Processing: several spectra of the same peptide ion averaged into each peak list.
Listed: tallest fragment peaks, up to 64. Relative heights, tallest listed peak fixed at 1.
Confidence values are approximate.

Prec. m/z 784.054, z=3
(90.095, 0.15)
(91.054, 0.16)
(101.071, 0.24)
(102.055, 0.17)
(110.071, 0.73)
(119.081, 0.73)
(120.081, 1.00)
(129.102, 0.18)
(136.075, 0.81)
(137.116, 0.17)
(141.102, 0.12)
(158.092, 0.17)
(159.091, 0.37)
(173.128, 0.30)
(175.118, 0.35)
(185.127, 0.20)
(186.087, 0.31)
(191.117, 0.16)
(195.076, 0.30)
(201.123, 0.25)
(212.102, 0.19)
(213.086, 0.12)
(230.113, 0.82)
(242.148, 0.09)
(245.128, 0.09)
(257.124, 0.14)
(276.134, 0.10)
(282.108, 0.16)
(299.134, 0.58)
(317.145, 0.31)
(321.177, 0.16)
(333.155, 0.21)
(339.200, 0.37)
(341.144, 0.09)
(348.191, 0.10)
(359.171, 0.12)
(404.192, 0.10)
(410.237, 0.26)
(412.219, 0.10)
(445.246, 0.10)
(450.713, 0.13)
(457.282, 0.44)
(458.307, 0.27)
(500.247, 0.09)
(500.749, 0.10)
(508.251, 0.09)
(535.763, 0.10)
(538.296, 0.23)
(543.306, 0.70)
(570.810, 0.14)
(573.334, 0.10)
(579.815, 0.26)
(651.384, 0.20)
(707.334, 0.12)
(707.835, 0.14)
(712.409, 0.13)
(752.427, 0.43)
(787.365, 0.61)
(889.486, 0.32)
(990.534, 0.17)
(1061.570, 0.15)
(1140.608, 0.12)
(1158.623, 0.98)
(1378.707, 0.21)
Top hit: TQSLFANAFGYPATHTIQ[+0.9840]APGR[+0.9840] (25%); or TQSLFAN[+0.9840]AFGYPATHTIQAPGR[+0.9840] (20%); or TQSLFAN[+0.9840]AFGYPATHTIQ[+0.9840]APGR (15%); or something else (40%)
Ions assigned (top candidate):
(90.095, 0.15) "?"
(91.054, 0.16) "?"
(101.071, 0.24) "Imm-Q"
(102.055, 0.17) "?"
(110.071, 0.73) "Imm-H"
(119.081, 0.73) "?"
(120.081, 1.00) "Imm-F"
(129.102, 0.18) "?"
(136.075, 0.81) "Imm-Y"
(137.116, 0.17) "?"
(141.102, 0.12) "?"
(158.092, 0.17) "y1-18"
(159.091, 0.37) "?"
(173.128, 0.30) "?"
(175.118, 0.35) "?"
(185.127, 0.20) "?"
(186.087, 0.31) "?"
(191.117, 0.16) "?"
(195.076, 0.30) "?"
(201.123, 0.25) "?"
(212.102, 0.19) "b2-18"
(213.086, 0.12) "b2-17"
(230.113, 0.82) "b2"
(242.148, 0.09) "?"
(245.128, 0.09) "?"
(257.124, 0.14) "y5-17^2"
(276.134, 0.10) "internal AFG"
(282.108, 0.16) "?"
(299.134, 0.58) "b3-18"
(317.145, 0.31) "b3"
(321.177, 0.16) "?"
(333.155, 0.21) "internal FAN"
(339.200, 0.37) "?"
(341.144, 0.09) "?"
(348.191, 0.10) "internal SLF"
(359.171, 0.12) "?"
(404.192, 0.10) "internal FANA"
(410.237, 0.26) "?"
(412.219, 0.10) "b4-18"
(445.246, 0.10) "?"
(450.713, 0.13) "?"
(457.282, 0.44) "?"
(458.307, 0.27) "?"
(500.247, 0.09) "?"
(500.749, 0.10) "?"
(508.251, 0.09) "internal PATHT"
(535.763, 0.10) "?"
(538.296, 0.23) "?"
(543.306, 0.70) "?"
(570.810, 0.14) "?"
(573.334, 0.10) "?"
(579.815, 0.26) "?"
(651.384, 0.20) "?"
(707.334, 0.12) "?"
(707.835, 0.14) "?"
(712.409, 0.13) "?"
(752.427, 0.43) "?"
(787.365, 0.61) "?"
(889.486, 0.32) "?"
(990.534, 0.17) "?"
(1061.570, 0.15) "?"
(1140.608, 0.12) "?"
(1158.623, 0.98) "?"
(1378.707, 0.21) "?"

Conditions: Organism of origin: Escherichia coli. The technique used to fragment the peptides was HCD.